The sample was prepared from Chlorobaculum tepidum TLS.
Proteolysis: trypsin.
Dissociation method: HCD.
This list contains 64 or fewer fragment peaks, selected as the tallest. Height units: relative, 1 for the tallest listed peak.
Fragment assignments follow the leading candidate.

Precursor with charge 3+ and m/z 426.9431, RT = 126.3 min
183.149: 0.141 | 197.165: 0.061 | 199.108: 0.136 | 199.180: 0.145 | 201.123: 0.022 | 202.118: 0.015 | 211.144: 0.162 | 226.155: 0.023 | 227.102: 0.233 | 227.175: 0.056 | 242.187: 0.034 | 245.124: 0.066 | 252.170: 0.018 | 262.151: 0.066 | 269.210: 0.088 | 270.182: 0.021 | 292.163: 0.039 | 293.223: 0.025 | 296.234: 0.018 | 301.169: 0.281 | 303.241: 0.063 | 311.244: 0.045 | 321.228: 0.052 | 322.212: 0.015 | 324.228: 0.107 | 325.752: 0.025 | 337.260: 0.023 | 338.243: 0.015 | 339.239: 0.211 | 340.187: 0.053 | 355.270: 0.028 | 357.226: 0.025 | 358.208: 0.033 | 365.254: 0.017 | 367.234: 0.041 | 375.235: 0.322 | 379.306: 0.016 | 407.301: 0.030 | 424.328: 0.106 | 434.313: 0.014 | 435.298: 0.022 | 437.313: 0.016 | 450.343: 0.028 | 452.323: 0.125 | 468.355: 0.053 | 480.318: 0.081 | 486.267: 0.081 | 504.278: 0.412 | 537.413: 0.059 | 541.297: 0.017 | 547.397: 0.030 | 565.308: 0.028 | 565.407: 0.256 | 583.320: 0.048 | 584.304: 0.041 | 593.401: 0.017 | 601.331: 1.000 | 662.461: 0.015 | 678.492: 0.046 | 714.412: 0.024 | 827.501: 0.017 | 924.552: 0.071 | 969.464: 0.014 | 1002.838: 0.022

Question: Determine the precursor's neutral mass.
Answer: First m/z − 1.00728, then × 3: 1277.807 Da.

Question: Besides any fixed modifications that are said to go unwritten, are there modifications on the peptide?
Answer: No reportable modification.

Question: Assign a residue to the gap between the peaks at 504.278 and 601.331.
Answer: The spacing comes out at 97.053. That corresponds to proline (P), residue mass 97.053.

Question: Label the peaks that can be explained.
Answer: 183.15 = int(PI-CO), 199.11 = int(PE-CO), 199.18 = a2, 201.12 = int(IS), 211.14 = int(PI), 226.16 = int(KP), 227.10 = int(PE), 227.18 = b2, 242.19 = int(LK), 245.12 = y2-NH3, 262.15 = y2, 292.16 = y5-H2O 2+, 301.17 = y5 2+, 324.23 = int(PII), 337.26 = b3-H2O, 338.24 = b3-NH3, 339.24 = int(LKP), 340.19 = int(IPE), 355.27 = b3, 357.23 = y3-H2O, 358.21 = y3-NH3, 375.24 = y3, 424.33 = a4, 434.31 = b4-H2O, 435.30 = b4-NH3, 452.32 = b4, 486.27 = y4-H2O, 504.28 = y4, 537.41 = a5, 547.40 = b5-H2O, 565.41 = b5, 583.32 = y5-H2O, 584.30 = y5-NH3, 601.33 = y5, 678.49 = b6, 714.41 = y6, 827.50 = y7, 924.55 = y8

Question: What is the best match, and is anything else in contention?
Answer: LLKPIIPEISR
Reliability: 0.99